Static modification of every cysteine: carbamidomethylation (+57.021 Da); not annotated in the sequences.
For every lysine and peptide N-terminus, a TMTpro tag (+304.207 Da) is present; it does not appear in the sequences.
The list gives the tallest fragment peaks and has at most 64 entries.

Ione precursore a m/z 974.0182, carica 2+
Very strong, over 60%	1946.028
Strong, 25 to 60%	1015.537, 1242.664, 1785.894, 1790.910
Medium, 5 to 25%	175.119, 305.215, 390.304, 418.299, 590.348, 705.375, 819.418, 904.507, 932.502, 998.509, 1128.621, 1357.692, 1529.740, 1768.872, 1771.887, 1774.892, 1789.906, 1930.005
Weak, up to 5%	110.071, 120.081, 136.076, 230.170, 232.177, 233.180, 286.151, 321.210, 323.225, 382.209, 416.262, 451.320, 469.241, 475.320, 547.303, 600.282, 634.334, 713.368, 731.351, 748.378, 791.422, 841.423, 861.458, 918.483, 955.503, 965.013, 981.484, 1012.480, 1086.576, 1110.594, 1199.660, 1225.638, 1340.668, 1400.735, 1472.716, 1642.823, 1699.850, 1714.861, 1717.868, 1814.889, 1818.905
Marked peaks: 175.119 y1 +R, 416.262 y3 +LQ, 547.303 y4 +M, 634.334 y5 +S, 748.378 y6 +N, 861.458 y7 +I, 918.483 y8 +G, 1015.537 y9 +P, 1128.621 y10 +L, 1242.664 y11 +N, 1357.692 y12 +D, 1472.716 y13 +D, 1529.740 y14 +G, 418.299 b1 +I, 475.320 b2 +G, 590.348 b3 +D, 705.375 b4 +D, 819.418 b5 +N, 932.502 b6 +L, 1086.576 b8 +PG, 1199.660 b9 +I, 1400.735 b11 +NS, 286.151 y2-NH3, 731.351 y6-NH3, 998.509 y9-NH3, 1225.638 y11-NH3, 1340.668 y12-NH3, 390.304 a1, 791.422 a5, 904.507 a6, 965.013 precursor-H2O²⁺, 382.209 int(NLPG), 469.241 int(PGINS), 600.282 int(PGINSM), 305.215 tag ion
ID: IGDDNLPGINSMLQR - secure, 99%
Modifications: only the fixed ones
Elemental formula: C76[13C]7H140N22[15N]2O27S
Intensity explained: 48%
Bond coverage: 13 of 14
Protein: Microtubule-associated protein 1B (Map1b, P15205)
Neutral mass: 1946.022 Da

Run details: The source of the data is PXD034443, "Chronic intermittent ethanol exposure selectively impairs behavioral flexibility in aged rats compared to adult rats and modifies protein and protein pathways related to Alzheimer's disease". The sample derives from Rattus norvegicus. Recorded for this sample: material: hippocampus; time: young adult (8 weeks old at start); tmt mix: ethanol gavage and water gavage rats; fraction: 3. The protease used was trypsin. Source instrument: Q Exactive HF.